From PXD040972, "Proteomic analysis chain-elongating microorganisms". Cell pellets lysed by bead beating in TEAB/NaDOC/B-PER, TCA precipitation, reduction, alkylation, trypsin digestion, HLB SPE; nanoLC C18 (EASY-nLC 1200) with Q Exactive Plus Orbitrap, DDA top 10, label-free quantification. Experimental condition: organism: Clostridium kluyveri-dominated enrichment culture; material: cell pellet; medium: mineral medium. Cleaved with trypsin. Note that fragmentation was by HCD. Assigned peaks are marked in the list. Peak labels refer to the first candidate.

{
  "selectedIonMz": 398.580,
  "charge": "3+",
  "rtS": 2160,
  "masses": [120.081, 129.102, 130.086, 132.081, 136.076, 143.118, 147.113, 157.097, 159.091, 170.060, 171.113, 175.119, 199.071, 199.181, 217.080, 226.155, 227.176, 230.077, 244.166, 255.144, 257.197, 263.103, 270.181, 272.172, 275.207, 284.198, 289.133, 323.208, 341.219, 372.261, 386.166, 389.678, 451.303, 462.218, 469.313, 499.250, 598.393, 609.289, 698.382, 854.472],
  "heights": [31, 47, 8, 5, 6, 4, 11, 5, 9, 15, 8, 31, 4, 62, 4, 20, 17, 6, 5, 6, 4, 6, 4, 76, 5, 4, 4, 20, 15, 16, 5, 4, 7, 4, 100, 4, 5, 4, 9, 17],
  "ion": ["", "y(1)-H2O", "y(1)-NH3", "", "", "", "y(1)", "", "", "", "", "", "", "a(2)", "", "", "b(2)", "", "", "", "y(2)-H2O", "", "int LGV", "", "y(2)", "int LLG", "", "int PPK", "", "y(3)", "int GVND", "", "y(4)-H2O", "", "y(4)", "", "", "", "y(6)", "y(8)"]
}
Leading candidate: ILLGVNDPPKK (confidence 99%)
Elemental formula: C55H96N14O15 | Theoretical neutral mass: 1192.7180 Da | Backbone bonds with an ion: 7 of 10 | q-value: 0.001 | Precursor neutral mass: 1192.718 Da